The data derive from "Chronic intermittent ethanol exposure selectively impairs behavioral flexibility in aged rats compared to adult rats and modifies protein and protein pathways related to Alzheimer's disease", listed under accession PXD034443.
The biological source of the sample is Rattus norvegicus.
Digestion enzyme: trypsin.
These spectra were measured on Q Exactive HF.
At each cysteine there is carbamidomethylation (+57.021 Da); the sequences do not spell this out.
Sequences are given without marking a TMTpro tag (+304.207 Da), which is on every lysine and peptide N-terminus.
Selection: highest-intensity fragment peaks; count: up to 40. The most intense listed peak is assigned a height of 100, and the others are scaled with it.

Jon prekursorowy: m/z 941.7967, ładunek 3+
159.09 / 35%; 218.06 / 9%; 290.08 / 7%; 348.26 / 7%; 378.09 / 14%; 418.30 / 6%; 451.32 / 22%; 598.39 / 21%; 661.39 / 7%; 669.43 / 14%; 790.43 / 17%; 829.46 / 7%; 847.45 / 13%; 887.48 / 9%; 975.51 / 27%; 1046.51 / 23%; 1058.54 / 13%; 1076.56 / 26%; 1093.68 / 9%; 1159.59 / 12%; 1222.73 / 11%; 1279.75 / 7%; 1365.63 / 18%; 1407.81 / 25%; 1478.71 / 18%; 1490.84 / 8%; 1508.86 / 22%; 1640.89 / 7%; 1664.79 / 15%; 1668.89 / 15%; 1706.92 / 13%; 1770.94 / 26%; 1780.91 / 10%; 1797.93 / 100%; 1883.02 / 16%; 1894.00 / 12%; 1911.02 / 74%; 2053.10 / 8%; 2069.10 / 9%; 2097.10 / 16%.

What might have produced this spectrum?
KLENEGQTCELWLCGCAF
Confidence: 90%
Other candidates: LKENEGQTCELWLCGCAF, probability 10%

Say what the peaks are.
Imm-W (159.09); internal CG (218.06); internal CE (290.08); internal CGC (378.09); b4 (1093.68); b5 (1222.73); b6 (1279.75); b7 (1407.81); b8-H2O (1490.84); b8 (1508.86); a9 (1640.89); b9 (1668.89); b10-NH3 (1780.91); b10 (1797.93); a11 (1883.02); b11-NH3 (1894.00); b11 (1911.02); a12 (2069.10); b12 (2097.10)

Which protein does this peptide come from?
Ganglioside-induced differentiation-associated protein 1-like 1 (Gdap1l1, B4F774), residues 259 to 276.